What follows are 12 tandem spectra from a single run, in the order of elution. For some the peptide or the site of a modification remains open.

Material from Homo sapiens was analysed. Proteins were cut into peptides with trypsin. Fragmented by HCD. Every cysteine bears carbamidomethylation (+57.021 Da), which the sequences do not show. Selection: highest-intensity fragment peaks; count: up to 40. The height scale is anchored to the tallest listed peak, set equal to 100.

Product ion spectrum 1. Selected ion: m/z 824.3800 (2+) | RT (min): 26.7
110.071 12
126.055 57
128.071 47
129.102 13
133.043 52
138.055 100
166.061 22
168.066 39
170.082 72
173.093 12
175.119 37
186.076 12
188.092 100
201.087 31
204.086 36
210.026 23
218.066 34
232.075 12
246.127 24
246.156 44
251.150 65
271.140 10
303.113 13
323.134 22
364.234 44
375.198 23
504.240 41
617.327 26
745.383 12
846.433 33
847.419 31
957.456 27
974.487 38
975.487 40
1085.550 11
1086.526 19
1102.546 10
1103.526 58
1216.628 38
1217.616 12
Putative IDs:
* EAACLQ[+0.9840]QTQIEEAR: 80%
* EAACLQQ[+0.9840]TQIEEAR: 10%
Peaks accounted for, taking the likeliest candidate: [(1103.526, "y9"), (133.043, "immonium C(cam)"), (246.156, "y2"), (504.240, "y4"), (975.487, "y8 iso1"), (1216.628, "y10"), (974.487, "y8"), (175.119, "y1"), (846.433, "y7"), (201.087, "b2"), (957.456, "y8-17"), (617.327, "y5"), (375.198, "y3"), (303.113, "int(AAC)"), (745.383, "y6"), (173.093, "a2")]

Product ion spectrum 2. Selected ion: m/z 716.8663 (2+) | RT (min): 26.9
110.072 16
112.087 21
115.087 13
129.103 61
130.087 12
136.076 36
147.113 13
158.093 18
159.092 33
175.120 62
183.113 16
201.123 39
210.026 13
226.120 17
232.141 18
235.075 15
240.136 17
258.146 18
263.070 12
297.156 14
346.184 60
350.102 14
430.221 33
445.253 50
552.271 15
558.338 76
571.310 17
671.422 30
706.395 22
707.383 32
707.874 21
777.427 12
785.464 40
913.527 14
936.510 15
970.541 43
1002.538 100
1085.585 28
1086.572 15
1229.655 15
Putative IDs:
* ISM[+15.9949]DGQNILVNGR: 99%
Mass error: +2.8 ppm
Peaks accounted for: [(558.338, "y5"), (175.120, "y1"), (346.184, "y3"), (445.253, "y4"), (970.541, "y9"), (785.464, "y7"), (201.123, "b2"), (671.422, "y6"), (1085.585, "y10"), (112.087, "immonium R-17"), (232.141, "y2"), (158.093, "y1-17"), (183.113, "b2-18"), (235.075, "int(SM[+15.9949])"), (913.527, "y8"), (350.102, "int(SM[+15.9949]D)"), (263.070, "int(M[+15.9949]D)")]

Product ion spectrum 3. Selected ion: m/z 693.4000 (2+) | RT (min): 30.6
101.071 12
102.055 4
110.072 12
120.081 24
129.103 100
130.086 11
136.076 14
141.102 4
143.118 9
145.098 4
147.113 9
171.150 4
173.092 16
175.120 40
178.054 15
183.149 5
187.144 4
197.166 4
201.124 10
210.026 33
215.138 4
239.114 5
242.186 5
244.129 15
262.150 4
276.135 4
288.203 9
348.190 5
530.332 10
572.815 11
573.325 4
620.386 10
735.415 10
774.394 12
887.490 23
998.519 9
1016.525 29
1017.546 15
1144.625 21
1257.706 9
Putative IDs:
* KLKELEDEILR: 90%
Mass error: -5.1 ppm
Peaks accounted for: [(175.120, "y1"), (1016.525, "y8"), (887.490, "y7"), (1144.625, "y9"), (774.394, "y6"), (572.815, "y9(2+)"), (530.332, "y4"), (1257.706, "y10"), (288.203, "y2"), (998.519, "y8-18"), (242.186, "b2"), (102.055, "immonium E")]

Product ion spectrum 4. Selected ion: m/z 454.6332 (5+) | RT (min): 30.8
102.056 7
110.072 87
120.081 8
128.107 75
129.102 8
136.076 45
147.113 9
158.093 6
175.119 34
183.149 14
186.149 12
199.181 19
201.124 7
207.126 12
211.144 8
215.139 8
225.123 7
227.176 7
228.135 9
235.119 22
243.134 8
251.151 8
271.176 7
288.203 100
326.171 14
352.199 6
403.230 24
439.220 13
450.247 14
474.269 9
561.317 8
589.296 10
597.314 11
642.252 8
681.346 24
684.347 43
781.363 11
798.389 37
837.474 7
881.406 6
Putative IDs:
* [+42.0106]-LSTLHPIVNHPHYEDADLR: 90%
Mass error: +0.4 ppm
Peaks accounted for: [(288.203, "y2"), (110.072, "immonium H"), (128.107, "a1"), (136.076, "immonium Y"), (175.119, "y1"), (403.230, "y3"), (235.119, "int(HP)"), (183.149, "int(PI-28)"), (326.171, "b3-18"), (207.126, "int(HP-28)"), (589.296, "y5"), (474.269, "y4"), (642.252, "int(PHYED)"), (211.144, "int(PI)"), (561.317, "int(PIVNH)"), (215.139, "a2"), (251.151, "int(LH)"), (243.134, "b2"), (225.123, "b2-18"), (102.056, "immonium E"), (271.176, "y2-17"), (352.199, "int(TLH)"), (158.093, "y1-17"), (881.406, "y7")]

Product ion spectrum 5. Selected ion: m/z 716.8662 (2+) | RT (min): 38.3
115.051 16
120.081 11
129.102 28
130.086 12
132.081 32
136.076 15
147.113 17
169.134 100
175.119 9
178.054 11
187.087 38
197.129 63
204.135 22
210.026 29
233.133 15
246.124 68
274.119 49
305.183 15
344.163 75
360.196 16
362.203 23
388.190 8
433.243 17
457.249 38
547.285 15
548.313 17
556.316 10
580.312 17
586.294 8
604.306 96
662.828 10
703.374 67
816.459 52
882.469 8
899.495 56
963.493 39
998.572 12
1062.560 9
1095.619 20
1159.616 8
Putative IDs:
* SWPVM[+15.9949]LVGNAGTGK: 99%
Mass error: -0.1 ppm
Peaks accounted for: [(169.134, "int(PV-28)"), (604.306, "y7"), (344.163, "int(PVM[+15.9949])"), (246.124, "a2"), (703.374, "y8"), (197.129, "int(PV)"), (899.495, "y10-64"), (816.459, "y9"), (274.119, "b2"), (963.493, "y10"), (457.249, "int(PVM[+15.9949]L)"), (129.102, "y1-18"), (362.203, "y4"), (204.135, "y2"), (1095.619, "y12-64"), (147.113, "y1"), (548.313, "y12-64(2+)"), (580.312, "y12(2+)"), (433.243, "y5"), (360.196, "int(VM[+15.9949]L)"), (547.285, "y6"), (305.183, "y3"), (130.086, "y1-17"), (556.316, "int(PVM[+15.9949]LV)"), (1062.560, "y11"), (1159.616, "y12"), (586.294, "y7-18")]

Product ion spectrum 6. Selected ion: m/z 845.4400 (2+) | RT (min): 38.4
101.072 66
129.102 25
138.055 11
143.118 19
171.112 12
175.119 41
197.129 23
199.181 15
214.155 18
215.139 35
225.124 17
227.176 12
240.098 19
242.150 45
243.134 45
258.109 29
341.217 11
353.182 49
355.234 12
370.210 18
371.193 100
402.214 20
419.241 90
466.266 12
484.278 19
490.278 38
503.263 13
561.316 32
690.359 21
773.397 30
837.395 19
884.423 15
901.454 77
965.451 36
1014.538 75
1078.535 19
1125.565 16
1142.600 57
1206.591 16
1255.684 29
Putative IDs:
* IEQLQIQM[+15.9949]EAAPFR: 90%
Mass error: +5.8 ppm
Peaks accounted for: [(371.193, "b3"), (419.241, "y3"), (901.454, "y8-64"), (1014.538, "y9-64"), (101.072, "immonium Q"), (1142.600, "y10-64"), (353.182, "b3-18"), (243.134, "b2"), (242.150, "int(QL)"), (175.119, "y1"), (490.278, "y4"), (965.451, "y8"), (215.139, "a2"), (561.316, "y5"), (773.397, "y7-64"), (1255.684, "y11-64"), (258.109, "int(EQ)"), (690.359, "y6"), (402.214, "y3-17"), (837.395, "y7"), (1078.535, "y9"), (240.098, "int(EQ-18)"), (484.278, "b4"), (370.210, "int(QLQ)"), (214.155, "int(QL-28)"), (225.124, "b2-18"), (1206.591, "y10"), (355.234, "int(LQI)"), (466.266, "b4-18")]

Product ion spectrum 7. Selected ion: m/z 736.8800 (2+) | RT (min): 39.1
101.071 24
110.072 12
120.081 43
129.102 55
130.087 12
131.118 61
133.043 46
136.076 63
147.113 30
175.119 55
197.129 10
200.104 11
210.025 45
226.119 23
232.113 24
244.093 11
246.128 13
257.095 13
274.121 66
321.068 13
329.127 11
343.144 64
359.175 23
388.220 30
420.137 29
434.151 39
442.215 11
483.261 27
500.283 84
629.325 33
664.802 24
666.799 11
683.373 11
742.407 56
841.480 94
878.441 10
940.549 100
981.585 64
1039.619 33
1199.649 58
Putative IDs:
* LCCVVVLEPVER: 90%
Mass error: -4.9 ppm
Peaks accounted for: [(940.549, "y8"), (841.480, "y7"), (500.283, "y4"), (274.121, "b2"), (1199.649, "y10"), (742.407, "y6"), (175.119, "y1"), (133.043, "immonium C(cam)"), (434.151, "b3"), (1039.619, "y9"), (629.325, "y5"), (420.137, "int(CCV)"), (483.261, "y4-17"), (359.175, "int(CVV)"), (321.068, "int(CC)"), (246.128, "a2"), (197.129, "int(PV)")]

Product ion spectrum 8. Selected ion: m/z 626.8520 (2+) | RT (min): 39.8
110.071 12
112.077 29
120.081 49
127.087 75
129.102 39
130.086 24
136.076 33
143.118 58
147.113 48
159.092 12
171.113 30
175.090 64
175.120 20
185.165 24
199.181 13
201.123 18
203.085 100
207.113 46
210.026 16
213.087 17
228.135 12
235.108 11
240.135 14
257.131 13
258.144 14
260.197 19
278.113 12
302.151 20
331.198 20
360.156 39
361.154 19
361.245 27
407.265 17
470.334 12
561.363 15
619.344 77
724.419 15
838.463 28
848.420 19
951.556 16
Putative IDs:
* AMVINYTVTLK: 99%
Mass error: -0.2 ppm
Peaks accounted for: [(203.085, "b2"), (175.090, "a2"), (147.113, "y1"), (129.102, "y1-18"), (136.076, "immonium Y"), (838.463, "y7"), (361.245, "y3"), (130.086, "y1-17"), (302.151, "b3"), (260.197, "y2"), (951.556, "y8"), (561.363, "y5"), (724.419, "y6")]
Likely co-fragmented peptide: VASFNDPDFLK [z=2] - b2 171.113, b3 258.144, y3 407.265, y5 619.344, y7 848.420

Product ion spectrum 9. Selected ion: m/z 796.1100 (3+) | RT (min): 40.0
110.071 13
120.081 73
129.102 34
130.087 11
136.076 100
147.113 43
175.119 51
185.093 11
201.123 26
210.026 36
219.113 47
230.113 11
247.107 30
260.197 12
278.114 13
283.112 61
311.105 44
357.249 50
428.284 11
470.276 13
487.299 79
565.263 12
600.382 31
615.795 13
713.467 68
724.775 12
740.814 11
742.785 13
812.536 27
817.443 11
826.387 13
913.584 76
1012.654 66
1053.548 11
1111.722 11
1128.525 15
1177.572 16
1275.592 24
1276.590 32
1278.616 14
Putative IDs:
* AGTLSTTGHSTNFVVTVLLPSKR: 90%
Mass error: +2.7 ppm
Peaks accounted for: [(487.299, "y4"), (913.584, "y8"), (120.081, "immonium F"), (713.467, "y6"), (1012.654, "y9"), (175.119, "y1"), (1276.590, "b13 iso1"), (600.382, "y5"), (812.536, "y7"), (201.123, "int(LS)"), (1275.592, "b13"), (1128.525, "b12"), (470.276, "y4-17"), (110.071, "immonium H"), (185.093, "int(PS)"), (230.113, "b3"), (1111.722, "y10")]

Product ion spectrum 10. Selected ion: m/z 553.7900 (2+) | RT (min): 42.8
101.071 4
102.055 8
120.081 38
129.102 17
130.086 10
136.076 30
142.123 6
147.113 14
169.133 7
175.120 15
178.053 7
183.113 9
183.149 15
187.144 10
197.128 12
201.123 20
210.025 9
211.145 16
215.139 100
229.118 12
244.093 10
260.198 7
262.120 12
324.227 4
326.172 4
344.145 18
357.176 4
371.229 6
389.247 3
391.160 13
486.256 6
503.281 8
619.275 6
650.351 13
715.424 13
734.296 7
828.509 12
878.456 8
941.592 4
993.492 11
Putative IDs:
* IDDIFNEIK: 99%
Mass error: -0.1 ppm
Peaks accounted for: [(120.081, "immonium F"), (201.123, "a2"), (344.145, "b3"), (129.102, "y1-18"), (147.113, "y1"), (391.160, "int(FNE)"), (650.351, "y5"), (229.118, "b2"), (993.492, "y8"), (130.086, "y1-17"), (878.456, "y7"), (102.055, "immonium E"), (503.281, "y4"), (260.198, "y2"), (486.256, "y4-17"), (371.229, "y3-18"), (357.176, "int(NEI)")]

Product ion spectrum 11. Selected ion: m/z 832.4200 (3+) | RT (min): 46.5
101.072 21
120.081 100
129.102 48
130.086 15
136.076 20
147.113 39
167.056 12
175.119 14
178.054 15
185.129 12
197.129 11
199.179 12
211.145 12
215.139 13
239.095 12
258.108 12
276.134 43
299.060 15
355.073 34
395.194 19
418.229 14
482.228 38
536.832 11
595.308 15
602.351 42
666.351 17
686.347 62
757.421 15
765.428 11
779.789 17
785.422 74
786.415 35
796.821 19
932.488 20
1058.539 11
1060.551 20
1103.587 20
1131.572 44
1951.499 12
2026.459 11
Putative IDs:
* LRGTEEVFQALEDNQVALSTM[+15.9949]K: 99%
Mass error: +0.3 ppm
Peaks accounted for: [(120.081, "immonium F"), (785.422, "b7"), (686.347, "b6"), (129.102, "y1-18"), (1131.572, "b10"), (276.134, "int(FQ)"), (602.351, "y6-64"), (147.113, "y1"), (482.228, "y4"), (101.072, "immonium Q"), (1060.551, "b9"), (1103.587, "a10"), (932.488, "b8"), (395.194, "y3"), (666.351, "y6"), (757.421, "a7"), (130.086, "y1-17"), (595.308, "y5"), (418.229, "y4-64"), (185.129, "int(AL)"), (765.428, "y7")]

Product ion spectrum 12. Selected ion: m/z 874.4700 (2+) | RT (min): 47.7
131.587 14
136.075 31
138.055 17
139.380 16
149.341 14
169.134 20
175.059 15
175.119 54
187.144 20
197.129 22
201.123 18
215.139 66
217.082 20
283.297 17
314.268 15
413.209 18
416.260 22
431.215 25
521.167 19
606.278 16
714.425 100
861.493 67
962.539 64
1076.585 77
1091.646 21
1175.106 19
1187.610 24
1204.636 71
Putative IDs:
* LTTDLQNTFGQLQLR: 99%
Mass error: -0.6 ppm
Peaks accounted for: [(714.425, "y6"), (1076.585, "y9"), (1204.636, "y10"), (861.493, "y7"), (215.139, "b2"), (962.539, "y8"), (175.119, "y1"), (431.215, "b4"), (1187.610, "y10-17"), (416.260, "y3"), (197.129, "b2-18"), (187.144, "a2"), (217.082, "int(TD)"), (413.209, "b4-18")]